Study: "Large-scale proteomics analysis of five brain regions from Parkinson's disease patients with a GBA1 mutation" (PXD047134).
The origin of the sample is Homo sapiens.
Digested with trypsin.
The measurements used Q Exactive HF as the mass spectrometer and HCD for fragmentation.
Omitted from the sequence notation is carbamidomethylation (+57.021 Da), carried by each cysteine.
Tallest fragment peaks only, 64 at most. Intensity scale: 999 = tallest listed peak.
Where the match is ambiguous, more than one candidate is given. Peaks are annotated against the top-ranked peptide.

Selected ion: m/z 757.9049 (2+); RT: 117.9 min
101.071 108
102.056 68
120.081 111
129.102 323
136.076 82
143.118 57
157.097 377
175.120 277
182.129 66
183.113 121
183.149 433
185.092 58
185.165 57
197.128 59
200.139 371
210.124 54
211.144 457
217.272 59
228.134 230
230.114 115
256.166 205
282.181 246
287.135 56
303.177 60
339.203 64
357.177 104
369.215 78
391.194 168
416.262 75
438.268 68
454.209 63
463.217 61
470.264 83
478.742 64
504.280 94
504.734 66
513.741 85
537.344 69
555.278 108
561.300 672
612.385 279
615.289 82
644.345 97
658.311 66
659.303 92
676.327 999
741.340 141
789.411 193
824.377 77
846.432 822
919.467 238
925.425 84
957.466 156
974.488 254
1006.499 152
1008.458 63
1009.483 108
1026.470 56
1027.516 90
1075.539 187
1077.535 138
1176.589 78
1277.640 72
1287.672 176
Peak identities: 101.07 a1; 175.12 y1; 200.14 a2; 210.12 b2-H2O; 228.13 b2; 438.27 b4; 644.35 y13²⁺; 919.47 y9; 1006.50 y10; 1077.54 y11; 1287.67 y13
Possible identities: {"QVPLASPSSMSAALR": "probable, 90%"}
Mods: none; Molecular formula: C64H111N19O21S; Monoisotopic mass: 1513.7923 Da; Precursor mass error: +2.0 ppm; Share of listed intensity explained: 18%; Bonds covered: 5 of 14; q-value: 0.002; Precursor neutral mass: 1513.795 Da; Residues the ladder does not order: Q1-V2, P3-L4, P7-L14
Another precursor seems to contribute: NIELICQENEGENDPVLQR [z=3] - 303.18 y2; 357.18 b3; 416.26 y3; 470.26 b4; 612.39 y5; 1027.52 y9